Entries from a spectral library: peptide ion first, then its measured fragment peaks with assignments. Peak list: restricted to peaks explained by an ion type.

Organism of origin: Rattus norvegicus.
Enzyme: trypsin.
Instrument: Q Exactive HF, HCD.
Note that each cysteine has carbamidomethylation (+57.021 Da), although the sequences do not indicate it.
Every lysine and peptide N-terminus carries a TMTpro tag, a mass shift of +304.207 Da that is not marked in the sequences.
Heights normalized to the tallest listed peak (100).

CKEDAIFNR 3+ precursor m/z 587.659
120.081 26 immonium F
158.093 9 y1-NH3
175.119 40 y1
185.128 3 int AI
187.072 3 int DA
245.077 2 int ED
262.119 4 int FN
272.135 16 y2-NH3
289.162 7 y2
305.214 18 intact tag
316.114 2 int EDA
419.204 7 y3-NH3
436.229 6 y3
437.249 2 a1
449.277 3 b2^2
465.245 7 b1
513.798 2 b3^2
549.315 5 y4
562.351 2 int KE
571.311 24 b4^2
603.325 9 y5-NH3
606.831 12 b5^2
620.352 100 y5
663.372 4 b6^2
677.380 3 int KED
718.352 3 y6-NH3
735.378 14 y6
864.419 4 y7
1141.612 2 b4
Probability correct: 0.99